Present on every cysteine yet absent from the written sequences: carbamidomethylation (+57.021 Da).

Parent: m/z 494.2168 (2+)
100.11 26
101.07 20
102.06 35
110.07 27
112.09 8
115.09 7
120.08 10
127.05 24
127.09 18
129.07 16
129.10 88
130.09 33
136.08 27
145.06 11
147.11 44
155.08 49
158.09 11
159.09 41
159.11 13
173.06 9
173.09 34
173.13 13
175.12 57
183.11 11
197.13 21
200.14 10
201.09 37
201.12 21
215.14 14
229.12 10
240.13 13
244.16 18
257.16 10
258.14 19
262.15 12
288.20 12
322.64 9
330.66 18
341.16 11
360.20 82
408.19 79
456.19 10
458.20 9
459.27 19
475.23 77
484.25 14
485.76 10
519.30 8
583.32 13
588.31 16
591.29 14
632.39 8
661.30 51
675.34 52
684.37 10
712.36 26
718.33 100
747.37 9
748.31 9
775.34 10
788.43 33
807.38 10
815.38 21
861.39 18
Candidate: DPNWNGER
Reliability: confident
Next best: none found
PTMs: none; Molecular formula: C41H58N14O15; Mass error: -1.6 ppm; Explained intensity: 20%; Bonds covered: 4 of 7; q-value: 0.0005; Protein match: Protein CASC3 (CASC3, O15234); Protein positions: 270-277; Observed mass: 986.419 Da
Peak identities: 475.23 = y(4), 175.12 = y(1), 661.30 = y(5), 159.09 = immonium W, 102.06 = immonium E, 158.09 = y(1)-NH3, 775.34 = y(6), 458.20 = y(4)-NH3, 322.64 = y(5)-NH3 2+, 112.09 = immonium R-NH3
Likely also present: AELSEGQVR [z=2] - 201.09 = b(2), 459.27 = y(4), 588.31 = y(5), 675.34 = y(6), 788.43 = y(7)

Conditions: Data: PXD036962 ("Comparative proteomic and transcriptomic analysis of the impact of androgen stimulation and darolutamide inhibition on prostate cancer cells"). Source species: Homo sapiens. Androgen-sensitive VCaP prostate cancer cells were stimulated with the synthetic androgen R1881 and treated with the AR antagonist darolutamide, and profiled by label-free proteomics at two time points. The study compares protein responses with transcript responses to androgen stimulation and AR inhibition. Proteolysis was carried out with trypsin. Tandem mass spectra were obtained on Q Exactive Plus by means of HCD fragmentation.